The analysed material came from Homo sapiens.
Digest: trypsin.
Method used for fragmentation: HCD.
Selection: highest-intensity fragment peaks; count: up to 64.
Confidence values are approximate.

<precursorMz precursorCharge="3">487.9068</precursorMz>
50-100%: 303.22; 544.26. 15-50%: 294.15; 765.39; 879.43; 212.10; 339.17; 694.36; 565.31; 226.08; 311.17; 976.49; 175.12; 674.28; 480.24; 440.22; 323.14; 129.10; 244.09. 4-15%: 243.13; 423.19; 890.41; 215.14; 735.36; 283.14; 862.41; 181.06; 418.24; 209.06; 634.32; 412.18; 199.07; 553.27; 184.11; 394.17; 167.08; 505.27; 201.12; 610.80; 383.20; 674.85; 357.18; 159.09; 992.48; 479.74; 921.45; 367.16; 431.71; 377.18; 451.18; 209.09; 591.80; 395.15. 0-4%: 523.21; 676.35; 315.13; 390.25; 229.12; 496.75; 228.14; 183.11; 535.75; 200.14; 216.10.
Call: ENLEPNAEFDKR
Conf.: 0.99
Theoretical neutral mass: 1460.6896 Da; Matched intensity: 68%; Bond coverage: 10 of 11; Taxon: Homo sapiens
Fragment annotation: 175.12 [y1], 184.11 [internal PN-CO], 200.14 [internal NL-CO], 212.10 [internal PN], 215.14 [internal LE-CO], 216.10 [a2], 226.08 [b2-H2O], 228.14 [internal NL], 243.13 [internal LE], 244.09 [b2], 283.14 [internal PNA], 303.22 [y2], 315.13 [internal NAE], 339.17 [b3-H2O], 357.18 [b3], 383.20 [y6++], 412.18 [internal EPNA], 418.24 [y3], 431.71 [y7-NH3++], 440.22 [y7++], 479.74 [y8-H2O++], 480.24 [y8-NH3++], 544.26 [y9-H2O++], 553.27 [y9++], 565.31 [y4], 674.28 [internal PNAEFD], 676.35 [y5-H2O], 694.36 [y5], 765.39 [y6], 862.41 [y7-NH3], 879.43 [y7], 976.49 [y8]